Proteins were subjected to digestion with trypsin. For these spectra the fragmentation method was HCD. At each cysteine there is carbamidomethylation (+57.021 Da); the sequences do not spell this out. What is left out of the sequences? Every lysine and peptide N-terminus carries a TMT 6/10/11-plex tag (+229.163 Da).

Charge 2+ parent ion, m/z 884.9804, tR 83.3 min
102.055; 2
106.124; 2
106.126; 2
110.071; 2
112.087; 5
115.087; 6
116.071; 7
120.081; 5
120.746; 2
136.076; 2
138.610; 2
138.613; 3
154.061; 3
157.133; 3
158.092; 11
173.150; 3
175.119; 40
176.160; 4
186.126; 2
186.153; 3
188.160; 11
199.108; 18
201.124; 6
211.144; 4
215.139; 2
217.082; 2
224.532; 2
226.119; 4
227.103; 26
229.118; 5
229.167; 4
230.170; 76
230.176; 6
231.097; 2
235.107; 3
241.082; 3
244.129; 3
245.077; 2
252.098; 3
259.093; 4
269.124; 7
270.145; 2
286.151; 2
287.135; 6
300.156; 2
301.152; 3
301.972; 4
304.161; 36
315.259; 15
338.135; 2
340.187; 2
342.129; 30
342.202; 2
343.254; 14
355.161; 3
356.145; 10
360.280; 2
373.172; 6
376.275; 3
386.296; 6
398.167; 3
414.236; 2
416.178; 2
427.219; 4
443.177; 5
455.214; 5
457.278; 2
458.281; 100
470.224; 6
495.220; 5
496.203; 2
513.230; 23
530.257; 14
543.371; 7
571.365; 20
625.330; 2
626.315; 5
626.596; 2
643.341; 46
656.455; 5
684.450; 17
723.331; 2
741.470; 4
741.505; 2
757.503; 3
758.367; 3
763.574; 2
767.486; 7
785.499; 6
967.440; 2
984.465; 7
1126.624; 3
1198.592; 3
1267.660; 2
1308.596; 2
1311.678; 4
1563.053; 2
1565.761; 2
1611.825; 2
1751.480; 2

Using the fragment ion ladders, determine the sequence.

The neutral mass of the precursor (m/z 884.9804, 2+) is 1767.946 Da.

Start at 19.018 (water plus a proton) and follow the y series from the C-terminus:
y1 175.119: +156.101 = R
y2 304.161: +129.042 = E
y4 530.257: +226.096 = perhaps E + P (order unknown)
y5 643.341: +113.084 = L/I
y6 758.367: +115.026 = D
y8 984.465: +226.098 = perhaps E + P (order unknown)
y10 1198.592: +214.127 = perhaps L/I + T (order unknown)
y11 1311.678: +113.086 = L/I
Whole peptide (MH+) minus the last y ion: 457.28 = perhaps D + L/I, or E + V, or M + P, after taking off the terminal +229.16 (order unknown)

b ladder as read from the N-terminus, with a proton (1.007) as the base:
b1 343.254: +342.247 = L/I with the terminal +229.16
b2 458.281: +115.027 = D
b3 571.365: +113.084 = L/I
b4 684.450: +113.085 = L/I
b5 785.499: +101.049 = T
b? 1126.624: +341.125 = a gap that this step does not resolve

Result: LDLLT(226.098 Da)DL(226.096 Da)ER, incomplete where a mass is shown. Read L as L or I.

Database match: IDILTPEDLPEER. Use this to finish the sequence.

PE weighs 226.095, for the gap of 226.098.
PE weighs 226.095, for the gap of 226.096.
Calculated mass 1767.946 Da; observed 1767.946 Da.

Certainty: 99%
Interpreted peaks: imm E = 102.055 | imm R-NH3 = 112.087 | y1-NH3 = 158.092 | y1 = 175.119 | internal TP = 199.108 | internal DI-CO = 201.124 | internal LP = 211.144 | internal LT = 215.139 | internal ED-CO = 217.082 | internal PE = 227.103 | internal DI = 229.118 | cleaved tag = 230.170 | internal EE-CO = 231.097 | internal EE-H2O = 241.082 | internal ED = 245.077 | internal EE = 259.093 | y2-H2O = 286.151 | y2-NH3 = 287.135 | y2 = 304.161 | a1 = 315.259 | internal PEE-H2O = 338.135 | internal LPE = 340.187 | internal PED = 342.129 | internal DIL = 342.202 | b1 = 343.254 | internal PEE = 356.145 | y3-NH3 = 416.178 | internal TPED = 443.177 | internal PEDL = 455.214 | b2 = 458.281 | y4-NH3 = 513.230 | y4 = 530.257 | a3 = 543.371 | b3 = 571.365 | y5-H2O = 625.330 | y5-NH3 = 626.315 | y5 = 643.341 | a4 = 656.455 | b4 = 684.450 | a5 = 757.503 | y6 = 758.367 | b5-H2O = 767.486 | b5 = 785.499 | y8-NH3 = 967.440 | y8 = 984.465 | b8 = 1126.624 | y10 = 1198.592 | y11 = 1311.678